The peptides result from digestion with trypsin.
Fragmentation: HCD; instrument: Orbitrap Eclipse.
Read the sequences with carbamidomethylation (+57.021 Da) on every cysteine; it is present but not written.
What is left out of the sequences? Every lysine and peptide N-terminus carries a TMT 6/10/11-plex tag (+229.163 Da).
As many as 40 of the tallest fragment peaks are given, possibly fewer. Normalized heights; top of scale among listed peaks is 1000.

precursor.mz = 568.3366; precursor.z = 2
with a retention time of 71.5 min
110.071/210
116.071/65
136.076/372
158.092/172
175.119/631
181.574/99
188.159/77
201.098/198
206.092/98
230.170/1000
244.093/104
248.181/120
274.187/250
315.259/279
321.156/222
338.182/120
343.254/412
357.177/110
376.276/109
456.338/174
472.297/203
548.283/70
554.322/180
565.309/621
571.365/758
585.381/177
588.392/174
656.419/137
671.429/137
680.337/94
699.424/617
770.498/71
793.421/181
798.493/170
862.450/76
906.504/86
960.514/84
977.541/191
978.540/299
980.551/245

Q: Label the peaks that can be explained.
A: y1 +R = 175.119, y2 +Y = 338.182, y4 +QV = 565.309, y5 +D = 680.337, y6 +I = 793.421, b1 +I = 343.254, b2 +I = 456.338, b3 +D = 571.365, b4 +Q = 699.424, b5 +V = 798.493, y1-NH3 = 158.092, y2-NH3 = 321.156, y4-NH3 = 548.283, a1 = 315.259, a4 = 671.429, a5 = 770.498, int(DQ) = 244.093, int(IDQ) = 357.177, imm Y = 136.076, whole tag = 230.170

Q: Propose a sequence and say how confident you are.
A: IIDQVYR
Assignment confidence: almost certain, 99%

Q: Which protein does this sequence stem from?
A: Plexin-B2 (Plxnb2, B2RXS4), residues 1498 to 1504 (other genes whose proteins hold it: 1).